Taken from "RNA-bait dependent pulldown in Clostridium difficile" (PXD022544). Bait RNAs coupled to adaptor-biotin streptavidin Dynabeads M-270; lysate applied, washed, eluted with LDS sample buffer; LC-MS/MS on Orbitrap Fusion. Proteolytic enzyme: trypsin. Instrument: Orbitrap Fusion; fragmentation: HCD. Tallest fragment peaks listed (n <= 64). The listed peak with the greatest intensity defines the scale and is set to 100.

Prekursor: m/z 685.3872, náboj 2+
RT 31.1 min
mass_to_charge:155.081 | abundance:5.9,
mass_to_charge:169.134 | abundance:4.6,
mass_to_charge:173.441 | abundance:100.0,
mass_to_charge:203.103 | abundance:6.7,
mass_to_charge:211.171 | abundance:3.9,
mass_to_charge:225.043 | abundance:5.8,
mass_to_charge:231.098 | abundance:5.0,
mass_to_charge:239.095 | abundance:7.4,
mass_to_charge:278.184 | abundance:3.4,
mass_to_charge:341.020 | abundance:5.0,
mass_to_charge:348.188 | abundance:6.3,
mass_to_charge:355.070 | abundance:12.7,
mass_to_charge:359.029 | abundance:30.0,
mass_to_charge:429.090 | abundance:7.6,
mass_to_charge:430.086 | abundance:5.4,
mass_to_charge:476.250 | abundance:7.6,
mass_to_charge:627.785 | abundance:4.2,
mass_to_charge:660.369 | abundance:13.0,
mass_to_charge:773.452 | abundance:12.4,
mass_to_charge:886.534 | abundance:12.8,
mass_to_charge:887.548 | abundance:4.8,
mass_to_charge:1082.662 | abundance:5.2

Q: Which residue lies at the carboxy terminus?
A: It is lysine (K).

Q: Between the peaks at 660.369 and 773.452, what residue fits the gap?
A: A difference of 113.083 is observed; it matches leucine or isoleucine (L/I), residue mass 113.084.

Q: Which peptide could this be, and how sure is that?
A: TEGPVLILAGAGSGK, 99%

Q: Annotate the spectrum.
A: y8 660.369 | y10 886.534 | y9 773.452 | y6 476.250 | a2 203.103 | y4 348.188 | y12 1082.662 | b2 231.098

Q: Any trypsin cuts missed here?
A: No missed sites.

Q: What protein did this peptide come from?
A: ATP-dependent DNA helicase PcrA (pcrA, Q18D66), residues 17 to 31.